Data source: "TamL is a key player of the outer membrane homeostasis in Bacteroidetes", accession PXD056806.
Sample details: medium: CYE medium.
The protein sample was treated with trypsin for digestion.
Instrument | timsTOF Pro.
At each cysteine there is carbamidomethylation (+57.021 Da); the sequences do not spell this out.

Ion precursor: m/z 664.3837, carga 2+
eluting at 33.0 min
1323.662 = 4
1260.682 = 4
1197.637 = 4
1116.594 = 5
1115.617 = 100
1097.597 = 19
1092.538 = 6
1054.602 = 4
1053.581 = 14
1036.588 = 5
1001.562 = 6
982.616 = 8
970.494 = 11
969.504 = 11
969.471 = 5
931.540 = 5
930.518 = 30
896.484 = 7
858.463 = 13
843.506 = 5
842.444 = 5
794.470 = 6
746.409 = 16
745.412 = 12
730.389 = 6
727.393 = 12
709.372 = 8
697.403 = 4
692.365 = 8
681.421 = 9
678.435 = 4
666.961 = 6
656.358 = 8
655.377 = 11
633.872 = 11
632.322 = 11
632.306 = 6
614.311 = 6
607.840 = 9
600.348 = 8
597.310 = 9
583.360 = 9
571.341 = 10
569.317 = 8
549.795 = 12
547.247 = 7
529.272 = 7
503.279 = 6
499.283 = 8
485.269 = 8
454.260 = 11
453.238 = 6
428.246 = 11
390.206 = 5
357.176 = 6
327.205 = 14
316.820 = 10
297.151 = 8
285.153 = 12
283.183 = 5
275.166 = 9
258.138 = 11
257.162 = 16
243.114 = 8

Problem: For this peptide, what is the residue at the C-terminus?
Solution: Residue: lysine (K).

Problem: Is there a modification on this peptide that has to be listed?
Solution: No.

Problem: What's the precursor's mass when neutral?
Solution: 1326.753 Da, obtained as 2 × (m/z − 1.00728).

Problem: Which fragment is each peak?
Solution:
- y2+, 275.166
- y3+, 390.206
- y4+, 503.279
- y5+, 632.322
- y6+, 745.412
- y8+, 930.518
- y9+, 1001.562
- y10+, 1115.617
- y11++, 607.840
- b3+, 327.205
- b6+, 583.360
- b10+, 1053.581
- y2-H2O+, 257.162
- y4-H2O+, 485.269
- y5-H2O+, 614.311
- y6-H2O+, 727.393
- y7-H2O++, 428.246
- y10-H2O+, 1097.597
- y10-NH3++, 549.795
- y11-NH3+, 1197.637
- b7-H2O+, 678.435
- prec-H2O++, 655.377
- int LDQ, 357.176

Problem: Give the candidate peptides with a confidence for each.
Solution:
1. LVNAGKIELDQK | 99%

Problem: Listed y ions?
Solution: y2, y3, y4, y5, y6, y8, y9, y10 and y11.

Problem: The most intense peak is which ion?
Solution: m/z 1115.617 is y10+: the last 10 residues (NAGKIELDQK), charge 1+.

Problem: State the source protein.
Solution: CubicO group peptidase, beta-lactamase class C family (SAMN05444388_102346, A0A1M5J2I6), residues 129 to 140.

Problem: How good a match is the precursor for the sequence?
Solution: The calculated m/z comes out at 664.3826, for an error of +1.6 ppm.